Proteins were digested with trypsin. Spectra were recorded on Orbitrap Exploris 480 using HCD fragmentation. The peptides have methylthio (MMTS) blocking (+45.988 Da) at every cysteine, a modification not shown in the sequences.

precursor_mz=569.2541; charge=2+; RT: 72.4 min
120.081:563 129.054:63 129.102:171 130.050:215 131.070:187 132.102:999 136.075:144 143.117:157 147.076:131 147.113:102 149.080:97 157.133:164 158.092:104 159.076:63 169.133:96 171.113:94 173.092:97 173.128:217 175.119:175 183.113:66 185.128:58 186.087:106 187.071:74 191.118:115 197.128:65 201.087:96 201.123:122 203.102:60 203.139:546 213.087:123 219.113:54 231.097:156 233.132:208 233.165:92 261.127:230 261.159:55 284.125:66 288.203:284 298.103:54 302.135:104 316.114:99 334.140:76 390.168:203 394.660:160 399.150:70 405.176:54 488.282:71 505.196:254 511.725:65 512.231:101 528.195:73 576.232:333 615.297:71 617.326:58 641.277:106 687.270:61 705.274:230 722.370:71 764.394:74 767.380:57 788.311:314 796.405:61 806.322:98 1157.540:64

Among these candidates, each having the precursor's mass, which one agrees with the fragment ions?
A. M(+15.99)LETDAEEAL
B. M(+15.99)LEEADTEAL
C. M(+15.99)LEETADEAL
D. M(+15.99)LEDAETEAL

Answer: D
b and y ions with a match: 5 for A, 6 for B, 5 for C and 8 for D.

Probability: 99%
Peak annotations:
132.102: y1
203.139: y2
576.232: b5
788.311: b7-H2O
505.196: b4
261.127: b2
705.274: b6
233.132: a2
390.168: b3
641.277: b6-CH4SO
302.135: AET internal
512.231: b5-CH4SO
316.114: EDA internal
806.322: b7
615.297: y6-H2O
284.125: AET-H2O internal
197.128: b2-CH4SO
687.270: b6-H2O
185.128: y2-H2O
298.103: EDA-H2O internal